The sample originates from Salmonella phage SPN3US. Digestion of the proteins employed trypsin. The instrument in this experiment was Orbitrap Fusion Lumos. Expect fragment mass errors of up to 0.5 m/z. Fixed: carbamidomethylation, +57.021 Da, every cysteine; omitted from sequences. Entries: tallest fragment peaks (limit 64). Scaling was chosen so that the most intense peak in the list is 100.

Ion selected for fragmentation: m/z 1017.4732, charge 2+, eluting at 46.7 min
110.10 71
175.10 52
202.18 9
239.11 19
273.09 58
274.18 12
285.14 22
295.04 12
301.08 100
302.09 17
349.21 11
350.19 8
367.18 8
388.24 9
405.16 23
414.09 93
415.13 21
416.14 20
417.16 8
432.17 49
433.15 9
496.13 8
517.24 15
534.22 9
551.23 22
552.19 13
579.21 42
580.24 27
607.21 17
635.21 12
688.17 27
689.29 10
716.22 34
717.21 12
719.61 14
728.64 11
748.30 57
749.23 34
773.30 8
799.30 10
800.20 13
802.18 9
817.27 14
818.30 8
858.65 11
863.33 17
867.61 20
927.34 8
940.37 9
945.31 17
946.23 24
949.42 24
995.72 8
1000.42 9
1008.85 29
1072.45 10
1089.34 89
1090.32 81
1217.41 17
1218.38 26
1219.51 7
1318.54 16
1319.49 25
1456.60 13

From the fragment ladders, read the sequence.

Precursor neutral mass is 2032.932 Da (m/z 1017.4732, charge state 2+).

Beginning at water plus a proton (19.018), read the y ions from the C-terminus:
y1 175.10: +156.08 = R
y3 405.16: +230.06 = maybe D + D, or E + T, or M + V; order not shown
y4 534.22: +129.06 = E
y5 635.21: +100.99 = T
y6 748.30: +113.09 = L/I
y7 863.33: +115.03 = D
y9 1089.34: +226.01 = maybe E + P, or L/I + L/I; order not shown
y10 1217.41: +128.07 = K/Q
y11 1318.54: +101.13 = T
Delta mass, final y ion to intact peptide (MH+): 715.40 = a gap of unknown composition

b series read N-terminus first; origin at a proton (1.007):
b2 301.08: +300.07 = maybe H + Y, or N + W; order not shown
b3 432.17: +131.09 = M
b4 579.21: +147.04 = F
b5 716.22: +137.01 = H
b6 817.27: +101.05 = T
b7 945.31: +128.04 = K/Q

What the steps support is <300.07>MFHT(K/Q)<226.01>DLTE<230.06>R; they leave the rest open. L is written for L/I.

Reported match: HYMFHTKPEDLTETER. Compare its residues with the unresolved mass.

Gap 300.07 -> HY (300.122)
Gap 226.01 -> PE (226.095)
Gap 230.06 -> TE (230.090)
The whole peptide comes to 2032.931 Da, against 2032.932 measured.

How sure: 0.99
Fragment matches: {"301.08": "b2", "414.09": "b3-H2O", "1089.34": "y9", "273.09": "a2", "748.30": "y6", "175.10": "y1", "432.17": "b3", "579.21": "b4", "749.23": "y6 iso1", "716.22": "b5", "688.17": "a5", "949.42": "y15^2", "405.16": "y3", "551.23": "a4", "415.13": "b3-H2O iso1", "867.61": "y14^2", "945.31": "b7", "1217.41": "y10", "863.33": "y7", "1318.54": "y11", "517.24": "y4-NH3", "817.27": "b6", "717.21": "b5 iso1", "635.21": "y5", "799.30": "b6-H2O", "1072.45": "y9-NH3", "433.15": "b3 iso1", "534.22": "y4", "818.30": "b6 iso1", "927.34": "b7-H2O"}